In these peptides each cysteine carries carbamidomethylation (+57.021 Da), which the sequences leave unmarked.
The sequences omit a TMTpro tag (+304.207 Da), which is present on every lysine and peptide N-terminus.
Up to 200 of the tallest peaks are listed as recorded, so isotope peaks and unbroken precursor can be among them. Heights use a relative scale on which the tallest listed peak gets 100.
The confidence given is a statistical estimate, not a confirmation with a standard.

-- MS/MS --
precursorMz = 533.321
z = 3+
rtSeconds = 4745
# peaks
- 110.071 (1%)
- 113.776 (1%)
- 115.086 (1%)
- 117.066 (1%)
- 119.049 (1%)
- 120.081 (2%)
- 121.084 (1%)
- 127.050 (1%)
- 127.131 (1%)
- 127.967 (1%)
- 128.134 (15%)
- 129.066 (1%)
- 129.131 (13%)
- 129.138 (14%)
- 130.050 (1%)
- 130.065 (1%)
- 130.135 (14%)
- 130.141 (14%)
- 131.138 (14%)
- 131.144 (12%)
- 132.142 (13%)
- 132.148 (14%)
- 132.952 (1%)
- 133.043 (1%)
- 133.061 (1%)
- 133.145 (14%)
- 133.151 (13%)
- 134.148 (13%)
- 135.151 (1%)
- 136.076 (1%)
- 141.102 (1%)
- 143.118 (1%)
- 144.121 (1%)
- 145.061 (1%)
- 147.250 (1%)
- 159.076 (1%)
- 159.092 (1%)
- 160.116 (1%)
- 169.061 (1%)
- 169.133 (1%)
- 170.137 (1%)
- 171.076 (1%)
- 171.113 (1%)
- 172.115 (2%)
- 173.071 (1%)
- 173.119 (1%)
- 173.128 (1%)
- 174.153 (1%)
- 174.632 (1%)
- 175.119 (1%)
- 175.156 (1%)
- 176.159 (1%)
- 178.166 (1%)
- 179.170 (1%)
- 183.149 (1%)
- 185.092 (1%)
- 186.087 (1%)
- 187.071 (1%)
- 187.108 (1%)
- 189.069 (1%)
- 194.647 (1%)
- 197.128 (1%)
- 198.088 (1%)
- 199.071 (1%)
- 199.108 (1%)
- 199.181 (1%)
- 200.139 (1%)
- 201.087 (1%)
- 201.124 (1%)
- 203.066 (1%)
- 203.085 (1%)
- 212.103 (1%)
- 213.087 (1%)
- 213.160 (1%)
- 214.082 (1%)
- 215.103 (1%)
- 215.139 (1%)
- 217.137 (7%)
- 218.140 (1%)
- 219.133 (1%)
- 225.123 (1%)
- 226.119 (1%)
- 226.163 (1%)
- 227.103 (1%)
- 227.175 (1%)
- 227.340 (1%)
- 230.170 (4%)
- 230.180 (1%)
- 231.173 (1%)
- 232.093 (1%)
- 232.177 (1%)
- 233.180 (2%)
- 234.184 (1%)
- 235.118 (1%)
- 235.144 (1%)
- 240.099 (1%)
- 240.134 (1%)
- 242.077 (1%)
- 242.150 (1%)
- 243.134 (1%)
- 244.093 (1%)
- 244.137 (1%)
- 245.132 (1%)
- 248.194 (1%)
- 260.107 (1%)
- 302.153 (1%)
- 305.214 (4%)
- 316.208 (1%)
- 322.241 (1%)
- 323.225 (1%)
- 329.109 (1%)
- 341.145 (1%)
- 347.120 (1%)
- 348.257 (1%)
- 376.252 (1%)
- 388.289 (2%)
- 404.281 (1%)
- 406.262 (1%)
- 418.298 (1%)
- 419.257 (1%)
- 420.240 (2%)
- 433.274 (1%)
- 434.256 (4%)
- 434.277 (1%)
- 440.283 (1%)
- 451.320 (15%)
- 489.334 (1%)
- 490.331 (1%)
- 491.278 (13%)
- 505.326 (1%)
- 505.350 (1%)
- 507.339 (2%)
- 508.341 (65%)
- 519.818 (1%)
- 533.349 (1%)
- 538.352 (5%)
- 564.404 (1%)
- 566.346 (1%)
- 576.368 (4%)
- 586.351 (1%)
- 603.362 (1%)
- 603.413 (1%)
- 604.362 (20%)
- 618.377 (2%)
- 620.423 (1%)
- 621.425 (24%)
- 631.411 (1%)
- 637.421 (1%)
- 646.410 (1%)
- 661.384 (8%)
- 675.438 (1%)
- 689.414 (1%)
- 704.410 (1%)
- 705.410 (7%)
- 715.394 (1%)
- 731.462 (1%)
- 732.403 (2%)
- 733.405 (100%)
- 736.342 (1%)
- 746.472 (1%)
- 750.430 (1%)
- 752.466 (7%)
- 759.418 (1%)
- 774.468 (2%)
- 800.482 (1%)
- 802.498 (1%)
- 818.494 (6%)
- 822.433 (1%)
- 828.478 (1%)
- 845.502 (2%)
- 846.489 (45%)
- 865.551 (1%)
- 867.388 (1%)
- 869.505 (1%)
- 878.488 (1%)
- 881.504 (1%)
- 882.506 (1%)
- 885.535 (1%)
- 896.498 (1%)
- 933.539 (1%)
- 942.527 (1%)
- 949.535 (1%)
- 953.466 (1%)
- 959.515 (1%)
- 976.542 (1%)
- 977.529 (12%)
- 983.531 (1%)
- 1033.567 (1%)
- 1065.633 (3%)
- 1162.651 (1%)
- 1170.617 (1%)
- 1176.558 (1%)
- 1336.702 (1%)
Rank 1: EGLEIMIGK, 0.99
Bonds covered: 8 of 8; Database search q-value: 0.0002; Protein's organism: Rattus norvegicus; Neutral mass: 1596.941 Da; Order not fixed by the main ion series: none
Marked peaks:
m/z 733.405: b4
m/z 508.341: y2
m/z 846.489: b5
m/z 621.425: y3
m/z 604.362: b3
m/z 451.320: y1
m/z 128.134: tag reporter
m/z 131.138: tag reporter
m/z 133.145: tag reporter
m/z 132.148: tag reporter
m/z 130.141: tag reporter
m/z 129.138: tag reporter
m/z 130.135: tag reporter
m/z 129.131: tag reporter
m/z 132.142: tag reporter
m/z 491.278: b2
m/z 133.151: tag reporter
m/z 134.148: tag reporter
m/z 977.529: b6
m/z 131.144: tag reporter
m/z 752.466: y4
m/z 217.137: internal-IM-CO
m/z 705.410: a4
m/z 818.494: a5
m/z 434.256: b1
m/z 576.368: a3
m/z 305.214: whole tag
m/z 245.132: internal-IM
m/z 143.118: internal-GL-CO
m/z 949.535: a6
m/z 218.140: internal-IM-CO M+1
m/z 828.478: b5-H2O
m/z 171.113: internal-GL
m/z 406.262: a1
m/z 865.551: y5
m/z 433.274: y5^2+
m/z 243.134: internal-LE
m/z 215.139: internal-LE-CO
m/z 490.331: y2-H2O
m/z 586.351: b3-H2O
m/z 715.394: b4-H2O
m/z 959.515: b6-H2O
m/z 302.153: internal-MIG
m/z 127.131: tag reporter
m/z 226.163: y1^2+
m/z 135.151: tag reporter
m/z 603.413: y3-H2O
m/z 225.123: internal-LE-H2O
m/z 244.137: internal-LE M+1
m/z 144.121: internal-GL-CO M+1

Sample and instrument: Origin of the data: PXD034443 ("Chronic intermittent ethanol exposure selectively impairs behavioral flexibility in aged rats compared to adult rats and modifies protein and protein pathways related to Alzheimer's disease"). This one is from Rattus norvegicus. Hippocampus homogenized in 8 M urea/HEPES by sonication, reduced with TCEP, alkylated with iodoacetamide, trypsin digested; TMTpro labelled, fractionated, phosphopeptides enriched for phospho runs; analysed on Q Exactive HF. Sample conditions: material: hippocampus; time: aged (70 weeks old at start); tmt mix: ethanol gavage and water gavage rats; fraction: 6. The proteins underwent trypsin digestion. Acquisition instrument: Q Exactive HF.